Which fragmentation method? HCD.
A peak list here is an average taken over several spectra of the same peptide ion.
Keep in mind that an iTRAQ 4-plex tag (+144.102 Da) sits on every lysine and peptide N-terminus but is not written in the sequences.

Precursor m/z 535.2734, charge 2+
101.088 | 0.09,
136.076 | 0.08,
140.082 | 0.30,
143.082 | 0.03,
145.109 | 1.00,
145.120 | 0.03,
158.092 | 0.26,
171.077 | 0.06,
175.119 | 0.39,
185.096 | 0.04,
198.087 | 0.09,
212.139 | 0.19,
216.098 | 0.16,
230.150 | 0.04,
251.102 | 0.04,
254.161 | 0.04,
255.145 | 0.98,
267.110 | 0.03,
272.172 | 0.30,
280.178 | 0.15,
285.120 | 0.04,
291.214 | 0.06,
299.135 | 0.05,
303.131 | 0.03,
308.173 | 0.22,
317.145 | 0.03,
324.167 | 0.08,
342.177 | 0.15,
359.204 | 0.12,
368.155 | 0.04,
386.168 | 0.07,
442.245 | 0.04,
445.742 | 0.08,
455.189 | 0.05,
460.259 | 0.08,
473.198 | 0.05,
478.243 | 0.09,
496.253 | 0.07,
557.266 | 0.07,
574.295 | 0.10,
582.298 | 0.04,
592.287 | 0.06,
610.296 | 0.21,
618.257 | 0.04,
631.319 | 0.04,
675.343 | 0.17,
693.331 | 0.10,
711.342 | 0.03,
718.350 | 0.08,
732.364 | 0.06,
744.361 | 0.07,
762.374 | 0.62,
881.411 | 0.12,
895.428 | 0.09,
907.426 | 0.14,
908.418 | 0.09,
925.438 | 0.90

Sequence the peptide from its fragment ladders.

The neutral mass calculated from the precursor m/z 535.2734 and charge 2+ is 1068.532 Da.

y series (read from the C-terminus; start 19.018, water plus a proton):
y1 175.119: +156.101 = R
y2 272.172: +97.053 = P
y3 359.204: +87.032 = S
y5 574.295: +215.091 = possibly N + T, or Q + S (order not shown)
y6 675.343: +101.048 = T
y7 762.374: +87.031 = S
Spacing between the final y ion and MH+: 307.17 = Y with the terminal +144.10

From a start of one proton (1.007), the b ions read from the N-terminal end:
b1 308.173: +307.166 = Y with the terminal +144.10
b3 496.253: +188.080 = possibly G + M, or S + T (order not shown)
b4 610.296: +114.043 = N
b5 711.342: +101.046 = T
b7 895.428: +184.086 = possibly P + S (order not shown)
What remains between the final b ion and the whole peptide (MH+, less water)? 156.10 = R

The peptide in the match is YSTNTSPR, at 1068.532 Da by calculation.

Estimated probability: 0.99
Peaks accounted for:
* 136.08 = Imm-Y
* 145.11 = whole tag
* 158.09 = y1-NH3
* 175.12 = y1
* 185.10 = SP internal
* 198.09 = TN-H2O internal
* 216.10 = TN internal
* 254.16 = y2-H2O
* 255.15 = y2-NH3
* 272.17 = y2
* 280.18 = a1
* 285.12 = STN-H2O internal
* 299.14 = TNT-H2O internal
* 303.13 = STN internal
* 308.17 = b1
* 317.15 = TNT internal
* 342.18 = y3-NH3
* 359.20 = y3
* 442.25 = y4-H2O
* 478.24 = b3-H2O
* 496.25 = b3
* 557.27 = y5-NH3
* 574.30 = y5
* 582.30 = a4
* 592.29 = b4-H2O
* 610.30 = b4
* 675.34 = y6
* 693.33 = b5-H2O
* 711.34 = b5
* 744.36 = y7-H2O
* 762.37 = y7
* 895.43 = b7